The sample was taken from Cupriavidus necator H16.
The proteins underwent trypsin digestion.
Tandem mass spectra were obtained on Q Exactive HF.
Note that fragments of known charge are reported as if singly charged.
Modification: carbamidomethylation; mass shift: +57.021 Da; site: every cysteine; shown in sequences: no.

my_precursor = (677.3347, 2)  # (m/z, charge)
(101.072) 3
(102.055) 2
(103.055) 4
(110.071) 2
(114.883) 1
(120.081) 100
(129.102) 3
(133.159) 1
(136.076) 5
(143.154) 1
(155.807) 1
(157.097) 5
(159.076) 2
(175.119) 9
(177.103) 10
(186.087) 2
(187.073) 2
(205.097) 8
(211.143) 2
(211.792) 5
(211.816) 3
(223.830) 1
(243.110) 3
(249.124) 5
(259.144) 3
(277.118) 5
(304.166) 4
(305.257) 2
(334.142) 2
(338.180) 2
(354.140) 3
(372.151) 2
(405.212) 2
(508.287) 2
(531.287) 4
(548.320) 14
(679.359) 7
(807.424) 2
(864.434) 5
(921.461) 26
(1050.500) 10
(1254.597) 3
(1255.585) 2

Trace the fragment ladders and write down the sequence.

From precursor m/z 677.3347 and charge 2+, the neutral mass comes to 1352.655 Da.

Reading the y ions from the C-terminus, with water plus a proton (19.018) as the start:
y1 175.119: +156.101 = R
y2 338.180: +163.061 = Y
y4 548.320: +210.140 = maybe L/I + P; order not shown
y5 679.359: +131.039 = M
y6 807.424: +128.065 = Q
y7 864.434: +57.010 = G
y8 921.461: +57.027 = G
y9 1050.500: +129.039 = E
y11 1254.597: +204.097 = maybe F + G; order not shown
Delta (MH+ - last y): 99.07 = V

b fragments, read from the N-terminus, starting with one proton (1.007):
b ion 157.097: +156.090 = maybe R, or G + V; order not shown
b ion 304.166: +147.069 = F

Joining the ladders at b 157.097 and y 1254.597: 57.02 = G

From these steps alone: VGFEGGQM<210.140>YR.

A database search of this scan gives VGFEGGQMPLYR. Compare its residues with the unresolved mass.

Gap 210.140 -> PL (210.137)
The whole peptide comes to 1352.655 Da, against 1352.655 measured.

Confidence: 0.99
Fragment annotation:
120.081	imm. F
921.461	y8
548.320	y4
177.103	internal GF-28
1050.500	y9
175.119	y1
205.097	internal GF
679.359	y5
249.124	internal FE-28
136.076	imm. Y
157.097	b2
277.118	internal FE
864.434	y7
304.166	b3
531.287	y4-17
101.072	imm. Q
243.110	internal GGQ
129.102	a2
1254.597	y11
102.055	imm. E
211.143	internal PL
807.424	y6
159.076	internal EG-28
338.180	y2
187.073	internal EG
186.087	internal GQ
334.142	internal GFE
372.151	internal EGGQ